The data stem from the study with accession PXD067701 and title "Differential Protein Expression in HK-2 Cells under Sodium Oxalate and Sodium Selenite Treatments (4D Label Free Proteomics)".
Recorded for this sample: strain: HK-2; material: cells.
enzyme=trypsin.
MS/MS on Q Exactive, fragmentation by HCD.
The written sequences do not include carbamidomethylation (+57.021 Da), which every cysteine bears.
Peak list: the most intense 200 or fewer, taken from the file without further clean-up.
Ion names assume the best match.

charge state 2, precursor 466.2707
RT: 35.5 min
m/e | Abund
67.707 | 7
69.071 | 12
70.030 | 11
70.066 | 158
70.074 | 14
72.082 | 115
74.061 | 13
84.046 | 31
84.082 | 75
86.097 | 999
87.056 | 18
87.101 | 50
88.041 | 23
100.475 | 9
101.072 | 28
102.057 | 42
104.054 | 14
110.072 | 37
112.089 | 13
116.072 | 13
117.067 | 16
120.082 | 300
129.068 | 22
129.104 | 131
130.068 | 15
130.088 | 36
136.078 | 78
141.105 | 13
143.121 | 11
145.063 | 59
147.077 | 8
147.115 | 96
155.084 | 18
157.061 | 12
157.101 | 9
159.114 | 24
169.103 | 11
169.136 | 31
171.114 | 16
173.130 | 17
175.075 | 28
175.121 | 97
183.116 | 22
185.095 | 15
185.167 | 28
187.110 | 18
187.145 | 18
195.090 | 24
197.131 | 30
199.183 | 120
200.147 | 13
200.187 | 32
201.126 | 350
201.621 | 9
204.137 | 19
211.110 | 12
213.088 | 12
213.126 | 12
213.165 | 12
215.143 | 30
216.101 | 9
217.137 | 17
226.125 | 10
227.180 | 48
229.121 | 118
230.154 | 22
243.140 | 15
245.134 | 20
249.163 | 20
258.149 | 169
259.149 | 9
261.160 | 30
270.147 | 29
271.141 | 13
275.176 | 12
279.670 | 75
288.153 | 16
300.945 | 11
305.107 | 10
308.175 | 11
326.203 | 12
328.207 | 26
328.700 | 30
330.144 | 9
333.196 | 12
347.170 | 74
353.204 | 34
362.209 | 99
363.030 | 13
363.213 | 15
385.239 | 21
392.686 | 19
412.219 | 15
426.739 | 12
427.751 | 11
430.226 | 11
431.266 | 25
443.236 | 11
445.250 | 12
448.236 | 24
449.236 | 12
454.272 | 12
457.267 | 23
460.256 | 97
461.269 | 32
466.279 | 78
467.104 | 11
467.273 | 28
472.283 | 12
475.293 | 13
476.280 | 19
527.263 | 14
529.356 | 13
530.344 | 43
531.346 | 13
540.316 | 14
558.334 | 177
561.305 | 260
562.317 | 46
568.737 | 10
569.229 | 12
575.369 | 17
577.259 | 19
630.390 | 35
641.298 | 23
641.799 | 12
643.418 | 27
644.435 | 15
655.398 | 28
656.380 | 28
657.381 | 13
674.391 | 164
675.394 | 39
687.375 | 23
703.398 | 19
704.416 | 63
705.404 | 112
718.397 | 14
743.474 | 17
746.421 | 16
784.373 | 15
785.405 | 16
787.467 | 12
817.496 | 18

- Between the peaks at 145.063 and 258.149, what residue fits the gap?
  It works out to 113.086, which fits leucine or isoleucine (L/I) (residue mass 113.084).

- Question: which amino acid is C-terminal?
  Arginine, R.

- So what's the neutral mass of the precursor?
  Taking the proton mass 1.00728 off the m/z and then multiplying by 2 gives 930.527 Da.

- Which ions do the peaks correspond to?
  - 175.121: y1
- 347.170: y3
- 460.256: y4
- 561.305: y5
- 674.391: y6
- 787.467: y7
- 145.063: b2
- 258.149: b3
- 472.283: b5
- 330.144: y3-NH3
- 443.236: y4-NH3
- 656.380: y6-H2O
- 385.239: y7-H2O²⁺
- 454.272: b5-H2O
- 117.067: a2
- 230.154: a3
- 457.267: p-H2O²⁺
- 74.061: T immonium
- 86.097: L/I immonium
- 88.041: D immonium
- 112.089: R-NH3 immonium
- 87.101: L/I immonium isotope
- 657.381: y6-H2O isotope
- 675.394: y6 isotope

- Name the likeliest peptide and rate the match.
  SGLLTIGDR - near certain, 99%